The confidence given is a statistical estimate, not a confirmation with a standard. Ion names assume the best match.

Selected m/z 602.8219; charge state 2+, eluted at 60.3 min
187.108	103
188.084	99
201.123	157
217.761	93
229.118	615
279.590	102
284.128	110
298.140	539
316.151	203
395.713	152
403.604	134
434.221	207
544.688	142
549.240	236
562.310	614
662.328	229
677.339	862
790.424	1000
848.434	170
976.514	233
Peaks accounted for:
562.310,y4
677.339,y5
790.424,y6
395.713,y6^2+
976.514,y8
229.118,b2
316.151,b3
298.140,b3-H2O
201.123,a2
187.108,int(SV)
Proposed sequence: IDSVLDVC[Carbamidomethyl]RK
Conf.: almost certain, 99%
PTMs: carbamidomethylation on C8 | Calculated mass: 1203.6282 Da | Mass error: +0.9 ppm | Matched intensity: 75% | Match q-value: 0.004 | Peptide ends: one end was not made by the enzyme | Residues whose order the peaks leave open: I1-D2, V7-K10

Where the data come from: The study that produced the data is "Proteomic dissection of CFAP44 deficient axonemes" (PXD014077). Material from Leishmania mexicana MHOM/GT/2001/U1103 was analysed. Sample conditions: strain: MHOM/GT/2001/U1103 Cas9 T7; material: flagellar skeletons (axonemes) of promastigotes; genotype: parental (Cas9 T7); extract: detergent- and salt-insoluble flagellar skeleton fraction. Digestion enzyme: trypsin. Mass spectrometer: Q Exactive. Fragmentation method: HCD.